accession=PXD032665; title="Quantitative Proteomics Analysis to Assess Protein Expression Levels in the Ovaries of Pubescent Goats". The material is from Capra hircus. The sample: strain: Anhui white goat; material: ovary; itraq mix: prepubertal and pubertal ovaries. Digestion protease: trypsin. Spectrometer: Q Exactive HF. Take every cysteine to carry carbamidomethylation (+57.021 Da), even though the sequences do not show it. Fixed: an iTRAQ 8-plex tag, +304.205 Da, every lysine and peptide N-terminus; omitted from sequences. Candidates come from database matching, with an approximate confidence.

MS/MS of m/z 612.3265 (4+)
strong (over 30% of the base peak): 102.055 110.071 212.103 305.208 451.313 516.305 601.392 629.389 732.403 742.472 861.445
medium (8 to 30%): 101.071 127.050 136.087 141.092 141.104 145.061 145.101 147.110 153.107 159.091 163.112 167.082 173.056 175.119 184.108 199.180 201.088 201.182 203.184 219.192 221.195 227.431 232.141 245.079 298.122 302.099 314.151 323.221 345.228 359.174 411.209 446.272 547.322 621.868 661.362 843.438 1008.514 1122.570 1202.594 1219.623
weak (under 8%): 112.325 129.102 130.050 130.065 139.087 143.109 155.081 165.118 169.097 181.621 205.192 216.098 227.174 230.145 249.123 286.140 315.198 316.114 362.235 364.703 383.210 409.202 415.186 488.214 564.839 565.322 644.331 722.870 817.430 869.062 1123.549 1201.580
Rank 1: PGGLLLGDEAPNFEANTTIGR
Posterior probability: 98%
PTMs: only the fixed ones | Elemental formula: C100[13C]7H172N29[15N]O35 | Precursor mass error: -1.5 ppm | Bond coverage: 14 of 20 | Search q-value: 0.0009 | Observed mass: 2445.277 Da | Order not shown by the fragments: P1-G3, L6-A10
Peak labels: Imm-E (102.055) | int(AP-28) (141.104) | int(GD-28) (145.061) | int(AP) (169.097) | int(GD) (173.056) | y1 (175.119) | int(PN-28) (184.108) | int(LL-28) (199.180) | int(EA) (201.088) | int(PN) (212.103) | int(NT) (216.098) | int(LL) (227.174) | y2 (232.141) | int(DE) (245.079) | int(LGD) (286.140) | int(GDE) (302.099) | int(DEA) (316.114) | y3 (345.228) | int(PNF) (359.174) | int(LGDE) (415.186) | y4 (446.272) | int(PNFE) (488.214) | b3 (516.305) | y5 (547.322) | b4 (629.389) | y6-17 (644.331) | y6 (661.362) | y7 (732.403) | b5 (742.472) | y8-18 (843.438) | y8 (861.445) | y9 (1008.514) | y10 (1122.570) | y11-18 (1201.580) | y11-17 (1202.594) | y11 (1219.623)